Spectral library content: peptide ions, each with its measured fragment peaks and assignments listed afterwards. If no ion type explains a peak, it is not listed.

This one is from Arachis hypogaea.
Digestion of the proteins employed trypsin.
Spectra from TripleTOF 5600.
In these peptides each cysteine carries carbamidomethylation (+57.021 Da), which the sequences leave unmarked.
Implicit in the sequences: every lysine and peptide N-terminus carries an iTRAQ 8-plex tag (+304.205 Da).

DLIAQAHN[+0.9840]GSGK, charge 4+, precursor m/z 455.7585
110.069 329 imm H
420.237 999 b(1)
451.323 289 y(1)
505.341 72 a(2)
508.336 99 y(2)
533.333 249 b(2)
587.814 138 y(9)²⁺
652.393 209 y(4)
767.433 190 y(5)
Posterior probability: 0.98

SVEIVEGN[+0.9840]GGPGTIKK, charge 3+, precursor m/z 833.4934
392.243 549 b(1)
451.314 423 y(1)
491.320 331 b(2)
620.359 999 b(3)
733.449 521 b(4)
883.627 142 y(2)
961.549 256 b(6)
1190.628 139 b(9)
1247.660 132 b(10)
1365.860 285 y(8)
Posterior probability: 0.95